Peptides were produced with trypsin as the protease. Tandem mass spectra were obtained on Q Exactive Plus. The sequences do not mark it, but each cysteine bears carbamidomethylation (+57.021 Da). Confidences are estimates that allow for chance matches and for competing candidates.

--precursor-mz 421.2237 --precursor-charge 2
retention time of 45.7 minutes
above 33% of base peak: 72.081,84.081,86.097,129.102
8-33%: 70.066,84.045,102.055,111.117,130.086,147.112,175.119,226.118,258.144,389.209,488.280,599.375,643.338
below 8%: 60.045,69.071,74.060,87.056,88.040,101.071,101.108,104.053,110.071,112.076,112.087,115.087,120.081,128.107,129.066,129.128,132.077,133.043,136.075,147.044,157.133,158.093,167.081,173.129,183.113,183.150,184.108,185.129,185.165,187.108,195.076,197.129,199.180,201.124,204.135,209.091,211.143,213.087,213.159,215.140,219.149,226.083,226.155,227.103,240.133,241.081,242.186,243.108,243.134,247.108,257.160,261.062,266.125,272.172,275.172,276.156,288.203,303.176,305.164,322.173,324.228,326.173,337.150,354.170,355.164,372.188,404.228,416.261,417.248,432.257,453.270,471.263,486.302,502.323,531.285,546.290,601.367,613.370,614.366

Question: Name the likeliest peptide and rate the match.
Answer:
  [Gln->pyro-Glu]-QELVNQK (95%)

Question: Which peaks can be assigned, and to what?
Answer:
86.097,immonium L/I
129.102,y1-H2O
84.081,immonium K-NH3
72.081,immonium V
147.112,y1
389.209,y3
84.045,a1
130.086,y1-NH3
258.144,y2-NH3
488.280,y4
102.055,immonium E
372.188,y3-NH3
354.170,b3
601.367,y5
101.071,immonium Q
241.081,b2
213.087,a2
275.172,y2
257.160,y2-H2O
87.056,immonium N
471.263,y4-NH3
101.108,immonium K
326.173,a3

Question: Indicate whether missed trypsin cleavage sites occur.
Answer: None present.

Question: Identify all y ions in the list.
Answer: y1, y2, y3, y4 and y5.